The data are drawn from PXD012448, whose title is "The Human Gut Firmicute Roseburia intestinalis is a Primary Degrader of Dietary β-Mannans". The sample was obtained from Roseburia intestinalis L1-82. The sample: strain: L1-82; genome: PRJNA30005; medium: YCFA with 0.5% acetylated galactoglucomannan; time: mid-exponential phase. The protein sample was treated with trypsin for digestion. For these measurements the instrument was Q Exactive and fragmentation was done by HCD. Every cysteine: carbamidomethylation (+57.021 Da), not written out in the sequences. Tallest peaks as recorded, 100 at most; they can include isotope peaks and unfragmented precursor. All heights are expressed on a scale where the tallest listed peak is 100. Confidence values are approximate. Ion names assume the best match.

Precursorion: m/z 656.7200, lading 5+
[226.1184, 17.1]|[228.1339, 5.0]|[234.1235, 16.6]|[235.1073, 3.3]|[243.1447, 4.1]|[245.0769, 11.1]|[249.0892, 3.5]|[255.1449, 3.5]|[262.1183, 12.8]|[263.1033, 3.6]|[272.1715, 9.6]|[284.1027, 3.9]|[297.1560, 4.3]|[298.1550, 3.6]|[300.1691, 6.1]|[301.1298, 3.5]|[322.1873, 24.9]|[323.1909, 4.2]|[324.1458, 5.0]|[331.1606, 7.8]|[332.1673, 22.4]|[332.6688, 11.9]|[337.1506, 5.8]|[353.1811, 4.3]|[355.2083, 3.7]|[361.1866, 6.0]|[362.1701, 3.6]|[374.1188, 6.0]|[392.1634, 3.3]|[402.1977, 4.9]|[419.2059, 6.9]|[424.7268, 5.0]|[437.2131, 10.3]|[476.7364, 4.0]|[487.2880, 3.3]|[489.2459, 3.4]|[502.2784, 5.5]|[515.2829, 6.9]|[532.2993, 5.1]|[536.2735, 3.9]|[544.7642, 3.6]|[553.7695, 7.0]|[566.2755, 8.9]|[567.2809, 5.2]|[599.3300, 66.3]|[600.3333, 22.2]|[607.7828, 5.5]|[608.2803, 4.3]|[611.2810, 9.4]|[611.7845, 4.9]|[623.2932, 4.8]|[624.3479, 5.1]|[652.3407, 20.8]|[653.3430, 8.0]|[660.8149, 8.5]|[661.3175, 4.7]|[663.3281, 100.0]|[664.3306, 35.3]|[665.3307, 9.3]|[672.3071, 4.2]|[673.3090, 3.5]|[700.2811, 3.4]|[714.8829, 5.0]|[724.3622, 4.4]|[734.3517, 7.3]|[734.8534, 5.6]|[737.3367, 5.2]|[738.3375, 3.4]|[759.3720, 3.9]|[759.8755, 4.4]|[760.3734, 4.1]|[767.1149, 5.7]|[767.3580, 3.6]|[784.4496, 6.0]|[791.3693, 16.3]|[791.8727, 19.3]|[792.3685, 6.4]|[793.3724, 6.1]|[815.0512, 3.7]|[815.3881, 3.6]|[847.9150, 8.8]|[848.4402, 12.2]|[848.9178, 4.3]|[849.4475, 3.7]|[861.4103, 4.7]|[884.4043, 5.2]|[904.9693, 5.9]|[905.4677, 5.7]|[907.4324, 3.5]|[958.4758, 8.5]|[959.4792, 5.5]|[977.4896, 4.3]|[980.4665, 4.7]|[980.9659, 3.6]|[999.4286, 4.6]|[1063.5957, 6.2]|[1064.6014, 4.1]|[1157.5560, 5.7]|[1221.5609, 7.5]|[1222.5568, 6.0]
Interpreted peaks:
| m/z | ion |
|---|---|
| 272.1715 | y2 +PR |
| 419.2059 | y3 +M(+15.99) |
| 566.2755 | y4 +F |
| 663.3281 | y5 +P |
| 332.1673 | y5(2+) |
| 848.4402 | y7 +GK |
| 424.7268 | y7(2+) |
| 977.4896 | y8 +E |
| 489.2459 | y8(2+) |
| 553.7695 | y9(2+) +E |
| 1221.5609 | y10 +D |
| 611.2810 | y10(2+) |
| 660.8149 | y11(2+) +V |
| 734.3517 | y12(2+) +F |
| 791.3693 | y13(2+) +N |
| 847.9150 | y14(2+) +I |
| 331.1606 | b3 +SKD |
| 402.1977 | b4 +A |
| 515.2829 | b5 +I |
| 652.3407 | b6 +H |
| 476.7364 | b8(2+) +WN |
| 607.7828 | b10(2+) +FD |
| 672.3071 | b11(2+) +E |
| 980.4665 | b16(2+) |
| 255.1449 | y2-17 |
| 355.2083 | y3-64 |
| 502.2784 | y4-64 |
| 599.3300 | y5-64 |
| 300.1691 | y5-64(2+) |
| 784.4496 | y7-64 |
| 544.7642 | y9-18(2+) |
| 1157.5560 | y10-64 |
| 759.3720 | y13-64(2+) |
| 487.2880 | a5 |
| 624.3479 | a6 |
| 228.1339 | internal-IN |
| 234.1235 | internal-NF-28 |
| 235.1073 | internal-FD-28 |
| 243.1447 | internal-NK |
| 245.0769 | internal-DE |
| 262.1183 | internal-NF |
| 263.1033 | internal-FD |
| 301.1298 | internal-WN |
| 322.1873 | internal-AIH |
| 324.1458 | internal-HW |
| 361.1866 | internal-NFV |
| 362.1701 | internal-FVD |
| 374.1188 | internal-DEE |
| 392.1634 | internal-PFM(+15.99) |
| 437.2131 | internal-DAIH |
| 323.1909 | internal-AIH M+1 |
| 332.6688 | y5(2+) M+1 |
| 567.2809 | y4 M+1 |
| 600.3333 | y5-64 M+1 |
| 608.2803 | b10(2+) M+1 |
| 611.7845 | y10(2+) M+1 |
| 653.3430 | b6 M+1 |
| 661.3175 | y11(2+) M+1 |
| 664.3306 | y5 M+1 |
| 665.3307 | y5 M+2 |
| 734.8534 | y12(2+) M+1 |
| 759.8755 | y13-64(2+) M+1 |
| 760.3734 | y13-64(2+) M+2 |
| 791.8727 | y13(2+) M+1 |
| 792.3685 | y13(2+) M+2 |
| 849.4475 | y7 M+1 |
| 980.9659 | b16(2+) M+1 |
| 1222.5568 | y10 M+1 |
Call: SKDAIHWNFDENKINFVDEEGKPFM(+15.99)PR
How sure: almost certain
PTMs: oxidation on M25 | Error: +5.5 ppm | Explained intensity: 81% | Backbone bonds with an ion: 19 of 26 | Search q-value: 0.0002 | From protein: Beta-1,4-mannooligosaccharide phosphorylase (RIL182_01100, C7G6G1) | Order not fixed by the main ion series: S1-D3, W7-N8, F9-D10, N12-K13, G21-K22, P26-R27